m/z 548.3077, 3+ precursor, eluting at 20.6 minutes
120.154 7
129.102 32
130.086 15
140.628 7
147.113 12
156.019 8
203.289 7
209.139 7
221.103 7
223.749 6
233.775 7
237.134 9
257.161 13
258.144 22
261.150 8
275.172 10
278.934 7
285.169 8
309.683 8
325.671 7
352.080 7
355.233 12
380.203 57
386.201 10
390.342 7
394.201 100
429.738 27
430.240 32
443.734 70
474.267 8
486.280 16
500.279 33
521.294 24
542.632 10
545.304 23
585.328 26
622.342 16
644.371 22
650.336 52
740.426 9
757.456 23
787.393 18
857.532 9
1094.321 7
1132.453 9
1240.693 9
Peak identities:
y1 +K: 147.113
y2 +Q: 275.172
y4 +AQ: 474.267
y5 +A: 545.304
y6 +V: 644.371
y7 +I: 757.456
b2 +RQ: 285.169
b4 +VH: 521.294
b4++: 261.150
b5 +E: 650.336
b5++: 325.671
b6 +H: 787.393
b6++: 394.201
b7++ +V: 443.734
b8++ +I: 500.279
b10++ +VA: 585.328
b11 +A: 1240.693
y1-H2O: 129.102
y1-NH3: 130.086
y2-H2O: 257.161
y2-NH3: 258.144
y3-NH3: 386.201
y7-NH3: 740.426
a5: 622.342
precursor-NH3+++: 542.632
int VH-CO: 209.139
int VH: 237.134
int IVAA: 355.233
Hits:
1. RQVHEHVIVAAQQK 99%
Formula: C71H119N25O20
Calculated mass: 1641.9063 Da
Precursor mass error: -3.1 ppm
Explained intensity: 72%
Backbone bonds with an ion: 11 of 13
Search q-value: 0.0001
Taxon: Marchantia polymorpha
Measured neutral mass: 1641.901 Da
Order taken from the database: R1-Q2, V3-H4

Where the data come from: This one is from Marchantia polymorpha. Digest: trypsin. Data were collected with HCD fragmentation on Orbitrap Exploris 480.